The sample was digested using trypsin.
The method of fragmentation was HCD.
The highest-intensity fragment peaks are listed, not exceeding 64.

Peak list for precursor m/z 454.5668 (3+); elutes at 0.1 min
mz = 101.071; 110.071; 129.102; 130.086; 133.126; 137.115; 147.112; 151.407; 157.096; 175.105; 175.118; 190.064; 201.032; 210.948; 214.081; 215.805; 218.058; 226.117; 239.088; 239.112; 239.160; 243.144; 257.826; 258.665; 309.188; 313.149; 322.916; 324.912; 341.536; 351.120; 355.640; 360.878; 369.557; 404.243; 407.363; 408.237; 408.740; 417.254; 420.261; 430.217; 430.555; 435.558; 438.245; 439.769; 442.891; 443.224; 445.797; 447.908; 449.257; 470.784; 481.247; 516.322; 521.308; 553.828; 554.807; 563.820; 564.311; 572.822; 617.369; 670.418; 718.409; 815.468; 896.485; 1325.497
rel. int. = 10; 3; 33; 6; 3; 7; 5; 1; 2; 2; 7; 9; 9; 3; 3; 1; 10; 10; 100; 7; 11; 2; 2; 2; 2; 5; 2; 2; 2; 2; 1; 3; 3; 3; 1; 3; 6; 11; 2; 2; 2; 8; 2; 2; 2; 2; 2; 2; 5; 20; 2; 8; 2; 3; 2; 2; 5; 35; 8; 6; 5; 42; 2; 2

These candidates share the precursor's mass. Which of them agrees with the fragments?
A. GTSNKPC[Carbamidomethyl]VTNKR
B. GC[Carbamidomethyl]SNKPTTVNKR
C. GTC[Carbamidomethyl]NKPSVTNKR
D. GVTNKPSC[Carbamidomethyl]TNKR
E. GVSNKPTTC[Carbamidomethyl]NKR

Option: B; peptide: GC[Carbamidomethyl]SNKPTTVNKR.

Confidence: 0.99
Peak assignments: 175.118 -> y(1), 417.254 -> y(3), 516.322 -> y(4), 258.665 -> y(4)++, 617.369 -> y(5), 309.188 -> y(5)++, 718.409 -> y(6), 815.468 -> y(7), 408.237 -> y(7)++, 572.822 -> y(10)++, 435.558 -> y(11)+++, 218.058 -> b(2), 563.820 -> y(10)-H2O++, 564.311 -> y(10)-NH3++, 190.064 -> a(2)